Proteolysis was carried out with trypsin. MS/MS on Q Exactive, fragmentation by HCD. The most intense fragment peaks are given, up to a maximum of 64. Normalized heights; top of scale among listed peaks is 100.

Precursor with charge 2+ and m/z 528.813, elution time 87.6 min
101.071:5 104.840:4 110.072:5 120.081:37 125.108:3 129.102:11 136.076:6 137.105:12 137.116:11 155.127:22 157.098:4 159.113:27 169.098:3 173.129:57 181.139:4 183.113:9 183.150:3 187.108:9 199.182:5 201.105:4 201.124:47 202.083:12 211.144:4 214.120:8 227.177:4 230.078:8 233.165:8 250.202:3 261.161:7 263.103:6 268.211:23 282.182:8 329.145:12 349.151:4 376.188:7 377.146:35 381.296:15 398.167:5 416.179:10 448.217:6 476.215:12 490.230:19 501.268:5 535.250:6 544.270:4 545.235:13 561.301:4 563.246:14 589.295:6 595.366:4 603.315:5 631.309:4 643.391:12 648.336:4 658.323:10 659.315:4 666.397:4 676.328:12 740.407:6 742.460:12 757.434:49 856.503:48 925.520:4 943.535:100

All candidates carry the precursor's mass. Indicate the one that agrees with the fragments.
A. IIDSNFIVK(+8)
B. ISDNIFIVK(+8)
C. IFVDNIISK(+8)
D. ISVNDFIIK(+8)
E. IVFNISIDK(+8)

ISVNDFIIK(+8), listed as D. Matched b and y ions per candidate: 3 for A, 4 for B, 4 for C, 9 for D and 2 for E.

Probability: 99%
Identified fragments:
imm. F: 120.081
y1-H2O: 137.116
y1: 155.127
SV-CO internal: 159.113
SV-H2O internal: 169.098
a2: 173.129
b2-H2O: 183.113
SV internal: 187.108
II-CO internal: 199.182
b2: 201.124
ND-CO internal: 202.083
VN internal: 214.120
II internal: 227.177
ND internal: 230.078
FI-CO internal: 233.165
y2-H2O: 250.202
FI internal: 261.161
DF internal: 263.103
y2: 268.211
b3-H2O: 282.182
VND internal: 329.145
DFI internal: 376.188
NDF internal: 377.146
y3: 381.296
SVND internal: 416.179
VNDF internal: 476.215
NDFI internal: 490.230
y5: 643.391
a6: 648.336
b6-H2O: 658.323
b6: 676.328
y6-NH3: 740.407
y6: 757.434
y7: 856.503
y8-H2O: 925.520
y8: 943.535